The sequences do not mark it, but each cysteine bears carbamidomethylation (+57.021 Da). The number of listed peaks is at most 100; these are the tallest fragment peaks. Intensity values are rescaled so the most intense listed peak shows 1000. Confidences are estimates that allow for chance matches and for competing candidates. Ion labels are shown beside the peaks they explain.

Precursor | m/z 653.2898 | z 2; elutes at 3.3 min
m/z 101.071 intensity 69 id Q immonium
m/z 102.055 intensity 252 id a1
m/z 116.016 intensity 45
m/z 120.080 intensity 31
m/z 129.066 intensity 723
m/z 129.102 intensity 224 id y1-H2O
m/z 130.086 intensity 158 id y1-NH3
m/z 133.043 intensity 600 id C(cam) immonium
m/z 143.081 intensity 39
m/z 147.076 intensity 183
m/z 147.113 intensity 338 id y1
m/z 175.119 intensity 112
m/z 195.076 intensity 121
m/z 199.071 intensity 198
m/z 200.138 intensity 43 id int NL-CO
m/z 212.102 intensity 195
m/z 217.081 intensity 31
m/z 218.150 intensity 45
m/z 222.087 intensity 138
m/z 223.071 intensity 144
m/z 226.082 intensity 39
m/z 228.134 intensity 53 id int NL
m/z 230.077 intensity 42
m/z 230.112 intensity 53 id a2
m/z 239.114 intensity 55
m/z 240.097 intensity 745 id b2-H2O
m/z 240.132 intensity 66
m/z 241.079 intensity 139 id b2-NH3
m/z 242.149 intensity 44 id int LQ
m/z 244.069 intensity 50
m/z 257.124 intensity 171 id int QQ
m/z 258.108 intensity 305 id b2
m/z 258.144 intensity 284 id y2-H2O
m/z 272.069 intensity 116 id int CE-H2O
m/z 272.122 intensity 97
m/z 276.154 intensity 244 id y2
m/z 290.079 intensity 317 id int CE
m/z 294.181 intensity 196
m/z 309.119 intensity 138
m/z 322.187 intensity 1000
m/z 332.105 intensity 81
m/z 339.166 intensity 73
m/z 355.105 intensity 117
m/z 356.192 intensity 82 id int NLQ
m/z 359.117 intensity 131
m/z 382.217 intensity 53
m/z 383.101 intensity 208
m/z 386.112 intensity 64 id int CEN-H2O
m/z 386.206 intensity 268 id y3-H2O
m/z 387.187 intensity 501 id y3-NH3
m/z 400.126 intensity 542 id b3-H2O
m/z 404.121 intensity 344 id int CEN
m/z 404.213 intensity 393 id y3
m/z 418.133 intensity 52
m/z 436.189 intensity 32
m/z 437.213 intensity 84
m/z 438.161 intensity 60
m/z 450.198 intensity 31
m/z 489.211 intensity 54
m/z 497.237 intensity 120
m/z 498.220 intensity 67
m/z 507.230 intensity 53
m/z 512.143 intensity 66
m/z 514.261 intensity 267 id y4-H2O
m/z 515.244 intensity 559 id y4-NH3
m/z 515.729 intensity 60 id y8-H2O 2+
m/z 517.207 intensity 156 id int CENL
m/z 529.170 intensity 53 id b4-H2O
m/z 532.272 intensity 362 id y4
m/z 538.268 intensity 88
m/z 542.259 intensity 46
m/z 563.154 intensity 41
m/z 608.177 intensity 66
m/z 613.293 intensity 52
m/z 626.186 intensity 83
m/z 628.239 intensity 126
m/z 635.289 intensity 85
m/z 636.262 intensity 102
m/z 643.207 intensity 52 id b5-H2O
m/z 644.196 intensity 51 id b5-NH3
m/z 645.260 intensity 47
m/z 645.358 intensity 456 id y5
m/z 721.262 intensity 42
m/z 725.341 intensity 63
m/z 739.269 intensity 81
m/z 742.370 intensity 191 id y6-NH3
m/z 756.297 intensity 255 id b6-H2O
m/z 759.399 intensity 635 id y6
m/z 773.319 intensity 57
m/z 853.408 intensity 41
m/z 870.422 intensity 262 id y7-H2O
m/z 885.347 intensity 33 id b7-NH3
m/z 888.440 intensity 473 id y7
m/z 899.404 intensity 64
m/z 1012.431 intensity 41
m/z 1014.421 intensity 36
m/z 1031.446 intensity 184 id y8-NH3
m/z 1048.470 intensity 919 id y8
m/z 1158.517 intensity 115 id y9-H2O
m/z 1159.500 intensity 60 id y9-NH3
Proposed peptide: EQCENLQQEK 0.99
Monoisotopic mass: 1304.5667 Da; Mass error: -1.2 ppm; Backbone bonds with an ion: 8 of 9; Precursor neutral mass: 1304.565 Da; Order not fixed by the main ion series: E1-Q2

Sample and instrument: The study provides deep proteomes of cell line models used in SARS-CoV-2 research (Calu-3, Caco-2, ACE2-transfected A549, Vero E6) and follows proteome changes upon SARS-CoV-2 infection of Vero E6 cells. It also builds spectral libraries for DIA and PRM assays of viral proteins. The peptides come from proteins digested with trypsin. Source instrument: Orbitrap Fusion Lumos.